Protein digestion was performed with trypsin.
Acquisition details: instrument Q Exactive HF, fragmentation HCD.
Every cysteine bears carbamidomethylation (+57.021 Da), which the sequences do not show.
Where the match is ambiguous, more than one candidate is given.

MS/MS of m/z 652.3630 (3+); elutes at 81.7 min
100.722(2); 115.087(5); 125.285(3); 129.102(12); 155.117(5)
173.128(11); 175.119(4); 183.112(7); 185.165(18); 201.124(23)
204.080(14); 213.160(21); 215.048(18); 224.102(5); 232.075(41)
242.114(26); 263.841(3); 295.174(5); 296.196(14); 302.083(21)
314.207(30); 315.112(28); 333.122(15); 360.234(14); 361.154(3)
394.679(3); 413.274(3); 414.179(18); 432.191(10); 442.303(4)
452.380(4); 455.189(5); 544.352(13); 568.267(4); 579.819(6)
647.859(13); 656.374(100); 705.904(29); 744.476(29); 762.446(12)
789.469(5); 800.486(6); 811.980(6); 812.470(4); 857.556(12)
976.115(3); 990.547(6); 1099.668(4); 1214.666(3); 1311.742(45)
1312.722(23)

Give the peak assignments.
y1 175.12; y3 360.23; y5 544.35; y7 744.48; y8 857.56; y10 1099.67; y11 1214.67; y12 1311.74; y12 2+ 656.37; y13 2+ 705.90; y14 2+ 762.45; y15 2+ 811.98; b2 232.08; b3 333.12; b4 432.19; y12-NH3 2+ 647.86; b3-H2O 315.11; b4-H2O 414.18; a2 204.08; internal-TV-CO 173.13; internal-TV-H2O 183.11; internal-VI-CO 185.17; internal-TV 201.12; internal-VI 213.16; internal-TVI-H2O 296.20; internal-TVI 314.21; internal-CTV 361.15; internal-TVIV 413.27; internal-PDNQ 455.19

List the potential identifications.
1) ACTVIVPDNQLSLAIGKR (99%)

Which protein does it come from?
Transcription termination/antitermination protein NusA (nusA, A0A3Q8CSX9, Liquorilactobacillus hordei), residues 304 to 321.